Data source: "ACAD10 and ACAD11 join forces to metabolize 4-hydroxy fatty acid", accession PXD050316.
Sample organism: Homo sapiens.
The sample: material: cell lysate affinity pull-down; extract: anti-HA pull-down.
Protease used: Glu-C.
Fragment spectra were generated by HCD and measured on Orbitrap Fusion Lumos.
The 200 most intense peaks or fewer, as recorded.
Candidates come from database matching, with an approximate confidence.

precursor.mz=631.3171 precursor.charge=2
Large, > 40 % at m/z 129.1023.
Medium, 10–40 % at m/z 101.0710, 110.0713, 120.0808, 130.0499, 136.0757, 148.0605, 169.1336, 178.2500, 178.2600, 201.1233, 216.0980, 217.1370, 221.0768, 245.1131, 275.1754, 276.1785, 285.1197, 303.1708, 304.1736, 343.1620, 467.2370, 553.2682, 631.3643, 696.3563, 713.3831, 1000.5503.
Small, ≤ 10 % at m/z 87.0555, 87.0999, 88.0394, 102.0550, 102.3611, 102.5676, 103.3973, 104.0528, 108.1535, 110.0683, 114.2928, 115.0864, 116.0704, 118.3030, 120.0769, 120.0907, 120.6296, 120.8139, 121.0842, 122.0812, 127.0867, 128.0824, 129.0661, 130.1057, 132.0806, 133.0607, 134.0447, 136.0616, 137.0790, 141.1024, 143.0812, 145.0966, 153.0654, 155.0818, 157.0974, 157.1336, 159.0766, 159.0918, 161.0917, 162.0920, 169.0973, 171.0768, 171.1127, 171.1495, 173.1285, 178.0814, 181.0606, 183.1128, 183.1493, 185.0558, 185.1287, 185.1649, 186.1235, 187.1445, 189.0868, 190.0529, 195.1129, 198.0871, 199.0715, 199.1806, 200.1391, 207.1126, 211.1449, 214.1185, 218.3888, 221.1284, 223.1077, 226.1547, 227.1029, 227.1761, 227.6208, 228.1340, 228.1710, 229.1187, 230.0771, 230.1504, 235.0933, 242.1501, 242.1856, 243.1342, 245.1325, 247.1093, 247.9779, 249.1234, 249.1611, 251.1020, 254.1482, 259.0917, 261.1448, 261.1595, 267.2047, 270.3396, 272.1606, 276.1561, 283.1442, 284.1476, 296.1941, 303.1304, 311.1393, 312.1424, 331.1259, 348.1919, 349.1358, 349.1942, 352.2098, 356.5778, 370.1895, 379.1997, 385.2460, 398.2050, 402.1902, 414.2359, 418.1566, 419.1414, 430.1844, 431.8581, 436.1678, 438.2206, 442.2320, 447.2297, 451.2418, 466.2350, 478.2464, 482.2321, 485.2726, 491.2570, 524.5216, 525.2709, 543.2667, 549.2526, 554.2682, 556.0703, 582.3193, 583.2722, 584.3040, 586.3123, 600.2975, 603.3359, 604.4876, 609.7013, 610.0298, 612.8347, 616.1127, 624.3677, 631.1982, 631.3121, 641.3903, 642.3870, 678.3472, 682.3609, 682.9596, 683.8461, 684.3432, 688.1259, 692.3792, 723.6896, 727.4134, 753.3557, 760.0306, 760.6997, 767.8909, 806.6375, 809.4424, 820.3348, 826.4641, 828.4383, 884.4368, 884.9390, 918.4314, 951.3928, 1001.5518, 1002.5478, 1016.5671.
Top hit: LDNVTGLLSQSD, probability 0.99
Modified residues: none
Molecular formula: C52H88N14O22
Calculated mass: 1260.6198 Da
Backbone bonds with an ion: 9 of 11
Termini: one end was not made by the enzyme
Order taken from the database: L1-D2, T5-G6
Fragment matches:
134.0447 y(1)
221.0768 y(2)
349.1358 y(3)
436.1678 y(4)
549.2526 y(5)
229.1187 b(2)
343.1620 b(3)
442.2320 b(4)
600.2975 b(6)
713.3831 b(7)
826.4641 b(8)
331.1259 y(3)-H2O
418.1566 y(4)-H2O
419.1414 y(4)-NH3
525.2709 b(5)-H2O
583.2722 b(6)-NH3
696.3563 b(7)-NH3
809.4424 b(8)-NH3
201.1233 a(2)
414.2359 a(4)
87.0555 imm(N)
88.0394 imm(D)
101.0710 imm(Q)